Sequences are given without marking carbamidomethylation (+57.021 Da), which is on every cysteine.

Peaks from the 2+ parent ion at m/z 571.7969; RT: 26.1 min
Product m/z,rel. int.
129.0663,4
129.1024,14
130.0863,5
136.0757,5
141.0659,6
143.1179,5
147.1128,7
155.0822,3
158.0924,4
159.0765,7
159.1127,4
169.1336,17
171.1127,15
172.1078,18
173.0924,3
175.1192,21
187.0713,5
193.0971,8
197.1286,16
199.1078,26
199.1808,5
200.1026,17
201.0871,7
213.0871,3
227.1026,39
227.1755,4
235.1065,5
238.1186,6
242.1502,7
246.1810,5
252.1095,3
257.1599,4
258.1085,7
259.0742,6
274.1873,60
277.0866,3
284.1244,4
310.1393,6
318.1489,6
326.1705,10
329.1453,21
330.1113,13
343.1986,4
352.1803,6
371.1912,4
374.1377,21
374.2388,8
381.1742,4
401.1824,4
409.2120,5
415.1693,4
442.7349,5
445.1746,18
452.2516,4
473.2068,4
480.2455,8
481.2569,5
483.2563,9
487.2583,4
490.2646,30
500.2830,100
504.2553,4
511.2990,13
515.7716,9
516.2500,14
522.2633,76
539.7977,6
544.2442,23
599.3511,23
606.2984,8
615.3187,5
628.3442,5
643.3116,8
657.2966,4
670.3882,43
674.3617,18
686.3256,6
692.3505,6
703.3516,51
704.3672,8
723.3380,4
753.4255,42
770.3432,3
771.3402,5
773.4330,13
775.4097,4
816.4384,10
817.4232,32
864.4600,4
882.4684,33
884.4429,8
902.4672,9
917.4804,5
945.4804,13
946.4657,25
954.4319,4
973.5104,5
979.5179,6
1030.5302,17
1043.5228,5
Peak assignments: y1 +R 175.12, y2 +V 274.19, y4 +PE 500.28, y5 +V 599.35, y6 +A 670.39, y7 +M[Oxidation] 817.42, y7++ 409.21, y8 +E 946.47, y9 +P 1043.52, y9++ 522.26, b2 +VP 197.13, b3 +E 326.17, b4 +M[Oxidation] 473.21, b5 +A 544.24, b6 +V 643.31, y1-NH3 158.09, y2-NH3 257.16, y4-NH3 483.26, y7-CH4SO 753.43, y8-CH4SO 882.47, y9-CH4SO 979.52, y9-CH4SO++ 490.26, b5-CH4SO 480.25, a2 169.13, a5 516.25, a6 615.32, prec-CH4SO++ 539.80, internal-M[Oxidation]AV 318.15, internal-PEM[Oxidation] 374.14, internal-PEM[Oxidation]A 445.17
Best candidate: VPEM[Oxidation]AVPEVR
Match probability: 99%
Modified residues: oxidation on M4
Chemical formula: C49H83N13O16S
Calculated mass: 1141.5801 Da
Error: -0.8 ppm
Share of listed intensity explained: 53%
Bond coverage: 8 of 9
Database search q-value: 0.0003
Residues whose order the peaks leave open: P7-E8
Likely also present: IGAEVYHNLK (2+), giving y1 147.11, b2 171.11, b3 242.15, b4 371.19, y3 374.24, y4 511.30, y5 674.36, y6 773.43, y7 902.47, y8 973.51, y9 1030.53

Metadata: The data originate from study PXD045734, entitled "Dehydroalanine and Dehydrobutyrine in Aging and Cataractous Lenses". The sample was taken from Homo sapiens. Peptides were generated by digestion with trypsin. Note that the data were acquired on Q Exactive with HCD fragmentation.